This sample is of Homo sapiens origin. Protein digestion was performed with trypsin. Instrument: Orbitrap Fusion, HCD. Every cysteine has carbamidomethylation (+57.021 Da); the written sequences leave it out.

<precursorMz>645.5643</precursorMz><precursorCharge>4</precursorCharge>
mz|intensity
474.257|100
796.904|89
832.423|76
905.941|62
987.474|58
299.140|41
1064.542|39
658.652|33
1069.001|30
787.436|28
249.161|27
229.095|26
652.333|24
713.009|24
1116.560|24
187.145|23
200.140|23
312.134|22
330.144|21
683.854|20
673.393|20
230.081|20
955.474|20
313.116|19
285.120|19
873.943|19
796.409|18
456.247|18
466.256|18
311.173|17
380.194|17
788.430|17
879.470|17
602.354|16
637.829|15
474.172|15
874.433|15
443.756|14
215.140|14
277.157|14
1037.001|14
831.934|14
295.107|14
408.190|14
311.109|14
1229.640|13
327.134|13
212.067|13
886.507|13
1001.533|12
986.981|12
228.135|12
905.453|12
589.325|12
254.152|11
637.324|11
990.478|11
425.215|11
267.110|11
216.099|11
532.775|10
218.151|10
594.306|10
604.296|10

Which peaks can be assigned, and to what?
y4 = 474.26 | y14(2+) = 796.90 | y15(2+) = 832.42 | y16(2+) = 905.94 | y17(2+) = 987.47 | internal-YY-CO = 299.14 | y17(3+) = 658.65 | y18(2+) = 1069.00 | y7 = 787.44 | internal-LY-CO = 249.16 | b3 = 229.10 | y18(3+) = 713.01 | y10 = 1116.56 | internal-TL-CO = 187.15 | internal-AK = 200.14 | b4-H2O = 312.13 | b4 = 330.14 | y12(2+) = 683.85 | y6 = 673.39 | y17-CH4SO(2+) = 955.47 | b4-NH3 = 313.12 | y16-CH4SO(2+) = 873.94 | y4-H2O = 456.25 | internal-EHL = 380.19 | y5 = 602.35 | internal-YYM[Oxidation] = 474.17 | y8(2+) = 443.76 | internal-TL = 215.14 | internal-LY = 277.16 | y18-CH4SO(2+) = 1037.00 | internal-YM[Oxidation] = 311.11 | y11 = 1229.64 | internal-YY = 327.13 | b3-NH3 = 212.07 | y8 = 886.51 | y9 = 1001.53 | b5-H2O = 425.22 | internal-EH = 267.11 | internal-GGT = 216.10 | y16(3+) = 604.30

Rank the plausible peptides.
* NGGTLYYM[Oxidation]APEHLN[Deamidated]DVNAKPTEK | 99%

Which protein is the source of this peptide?
Receptor-interacting serine/threonine-protein kinase 1 (RIPK1, Q13546), residues 186 to 208.